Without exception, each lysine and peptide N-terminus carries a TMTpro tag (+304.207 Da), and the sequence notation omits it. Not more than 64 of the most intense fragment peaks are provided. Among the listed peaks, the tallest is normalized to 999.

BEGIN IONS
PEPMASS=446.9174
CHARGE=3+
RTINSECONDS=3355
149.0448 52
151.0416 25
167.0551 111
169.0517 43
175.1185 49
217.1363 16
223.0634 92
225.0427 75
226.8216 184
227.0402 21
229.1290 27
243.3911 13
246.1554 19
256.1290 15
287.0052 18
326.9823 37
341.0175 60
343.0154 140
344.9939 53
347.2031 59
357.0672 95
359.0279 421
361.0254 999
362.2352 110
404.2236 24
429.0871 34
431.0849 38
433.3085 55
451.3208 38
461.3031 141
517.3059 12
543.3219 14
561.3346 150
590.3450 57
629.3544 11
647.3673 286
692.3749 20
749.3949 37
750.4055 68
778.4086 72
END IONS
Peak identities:
| m/z | ion |
|---|---|
| 175.1185 | y1 +R |
| 246.1554 | y2 +A |
| 347.2031 | y3 +T |
| 561.3346 | y5 +IT |
| 692.3749 | y6 +M |
| 749.3949 | y7 +G |
| 362.2352 | b1 +G |
| 461.3031 | b2 +V |
| 590.3450 | b3 +E |
| 647.3673 | b4 +G |
| 778.4086 | b5 +M |
| 229.1290 | y2-17 |
| 543.3219 | y5-18 |
| 629.3544 | b4-18 |
| 433.3085 | a2 |
Top candidate: GVEGMITTAR
Certainty: 99%
Competing matches: none
Chemical formula: C50[13C]7H100N14[15N]2O18S
Theoretical neutral mass: 1337.7298 Da
Precursor mass error: +0.4 ppm
Observed mass: 1337.730 Da
Residues whose order the peaks leave open: I6-T7

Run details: Protein digestion was performed with trypsin. Acquisition instrument: Orbitrap Fusion Lumos.